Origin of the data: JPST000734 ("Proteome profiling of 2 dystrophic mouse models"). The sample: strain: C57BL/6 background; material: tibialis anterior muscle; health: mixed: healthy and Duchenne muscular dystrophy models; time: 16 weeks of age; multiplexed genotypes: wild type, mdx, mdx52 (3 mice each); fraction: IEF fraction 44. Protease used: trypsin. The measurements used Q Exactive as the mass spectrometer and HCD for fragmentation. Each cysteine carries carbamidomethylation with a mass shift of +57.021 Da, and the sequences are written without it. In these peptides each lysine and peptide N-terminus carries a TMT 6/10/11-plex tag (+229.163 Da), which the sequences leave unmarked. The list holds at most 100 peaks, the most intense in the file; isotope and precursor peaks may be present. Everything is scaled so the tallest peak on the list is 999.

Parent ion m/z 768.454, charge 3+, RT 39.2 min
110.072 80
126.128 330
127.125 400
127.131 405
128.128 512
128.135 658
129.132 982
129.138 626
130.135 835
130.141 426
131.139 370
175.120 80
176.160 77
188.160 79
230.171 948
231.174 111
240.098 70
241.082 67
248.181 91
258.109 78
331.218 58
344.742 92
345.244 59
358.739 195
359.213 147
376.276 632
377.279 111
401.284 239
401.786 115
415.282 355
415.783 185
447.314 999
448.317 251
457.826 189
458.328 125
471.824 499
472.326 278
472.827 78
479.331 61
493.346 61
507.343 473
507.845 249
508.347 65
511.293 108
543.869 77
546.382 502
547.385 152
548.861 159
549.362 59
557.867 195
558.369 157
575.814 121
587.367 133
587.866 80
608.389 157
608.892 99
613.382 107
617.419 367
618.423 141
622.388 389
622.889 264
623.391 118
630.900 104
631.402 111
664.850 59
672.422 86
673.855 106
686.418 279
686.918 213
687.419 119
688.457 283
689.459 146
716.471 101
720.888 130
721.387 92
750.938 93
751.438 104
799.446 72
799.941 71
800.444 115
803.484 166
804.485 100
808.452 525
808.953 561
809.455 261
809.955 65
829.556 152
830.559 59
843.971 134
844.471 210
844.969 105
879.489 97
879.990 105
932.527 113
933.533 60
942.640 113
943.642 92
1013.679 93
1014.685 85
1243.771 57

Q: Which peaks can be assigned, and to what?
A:
126.128  reporter
127.125  reporter
127.131  reporter
128.128  reporter
128.135  reporter
129.132  reporter
129.138  reporter
130.135  reporter
130.141  reporter
131.139  reporter
230.171  tag ion
231.174  tag ion isotope
240.098  int. EQ-H2O
258.109  int. EQ
331.218  a1
358.739  b2^2
359.213  b1
376.276  y1
377.279  y1 isotope
415.282  b3^2
415.783  b3^2 isotope
447.314  y2
448.317  y2 isotope
471.824  b4^2
472.326  b4^2 isotope
472.827  b4^2 2nd isotope
507.343  b5^2
507.845  b5^2 isotope
508.347  b5^2 2nd isotope
546.382  y3
547.385  y3 isotope
548.861  b6-H2O^2
549.362  b6-H2O^2 isotope
557.867  b6^2
558.369  b6^2 isotope
613.382  b7-H2O^2
617.419  y4
618.423  y4 isotope
622.388  b7^2
622.889  b7^2 isotope
623.391  b7^2 2nd isotope
686.418  b8^2
686.918  b8^2 isotope
687.419  b8^2 2nd isotope
688.457  y5
689.459  y5 isotope
716.471  b2
750.938  b9^2
751.438  b9^2 isotope
799.446  b10-H2O^2
799.941  b10-H2O^2 isotope
800.444  b10-H2O^2 2nd isotope
803.484  y6
804.485  y6 isotope
808.452  b10^2
808.953  b10^2 isotope
809.455  b10^2 2nd isotope
809.955  b10^2 3rd isotope
829.556  b3
830.559  b3 isotope
843.971  b11^2
844.471  b11^2 isotope
844.969  b11^2 2nd isotope
879.489  b12^2
879.990  b12^2 isotope
932.527  y7
933.533  y7 isotope
942.640  b4
943.642  b4 isotope
1013.679  b5
1014.685  b5 isotope
1243.771  b7

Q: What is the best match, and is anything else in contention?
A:
  EKLLATEQEDAAVAK, 0.99

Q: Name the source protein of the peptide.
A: Ribosome-binding protein 1 (Rrbp1, Q99PL5), residues 909 to 923.

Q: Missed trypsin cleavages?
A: Total missed: 1 (after K2).

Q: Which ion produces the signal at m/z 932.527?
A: At m/z 932.527: y7, corresponding to the last 7 residues (EDAAVAK), charge 1+.